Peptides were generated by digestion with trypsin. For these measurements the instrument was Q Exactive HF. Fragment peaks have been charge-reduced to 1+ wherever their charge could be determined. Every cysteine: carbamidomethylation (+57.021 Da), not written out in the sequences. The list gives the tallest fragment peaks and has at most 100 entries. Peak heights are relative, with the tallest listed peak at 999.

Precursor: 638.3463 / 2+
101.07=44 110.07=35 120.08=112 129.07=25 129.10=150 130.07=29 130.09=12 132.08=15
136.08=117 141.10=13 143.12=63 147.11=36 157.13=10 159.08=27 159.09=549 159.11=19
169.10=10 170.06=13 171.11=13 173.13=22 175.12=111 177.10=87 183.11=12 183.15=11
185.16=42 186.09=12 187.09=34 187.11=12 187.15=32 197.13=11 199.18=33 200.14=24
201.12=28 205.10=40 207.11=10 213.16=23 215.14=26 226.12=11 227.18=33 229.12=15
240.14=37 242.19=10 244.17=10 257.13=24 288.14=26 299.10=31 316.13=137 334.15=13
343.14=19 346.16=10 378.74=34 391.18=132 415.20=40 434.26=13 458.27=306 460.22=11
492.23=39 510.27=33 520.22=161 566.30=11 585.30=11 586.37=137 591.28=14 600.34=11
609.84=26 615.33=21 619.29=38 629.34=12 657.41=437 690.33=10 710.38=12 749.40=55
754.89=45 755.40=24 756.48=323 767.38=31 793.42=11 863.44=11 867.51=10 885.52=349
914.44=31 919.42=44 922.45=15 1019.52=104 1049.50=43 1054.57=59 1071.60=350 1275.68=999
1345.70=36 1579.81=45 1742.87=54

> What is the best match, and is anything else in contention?
  GFWEVAKPSVR - 99%

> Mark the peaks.
175.12 → y_1
458.27 → y_4
586.37 → y_5
657.41 → y_6
756.48 → y_7
378.74 → y_7^2
885.52 → y_8
1071.60 → y_9
609.84 → y_10^2
205.10 → b_2
391.18 → b_3
520.22 → b_4
619.29 → b_5
690.33 → b_6
867.51 → y_8-18
434.26 → y_8-18^2
1054.57 → y_9-17
187.09 → b_2-18
177.10 → a_2
492.23 → a_4
143.12 → internal VA-28
159.11 → internal SV-28
169.10 → internal SV-18
171.11 → internal VA
187.11 → internal SV
200.14 → internal AK
201.12 → internal EV-28
229.12 → internal EV
288.14 → internal WE-28
316.13 → internal WE
415.20 → internal WEV
120.08 → imm F
159.09 → imm W

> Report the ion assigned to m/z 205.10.
m/z 205.10: b_2, the first 2 residues (GF), charge 1+.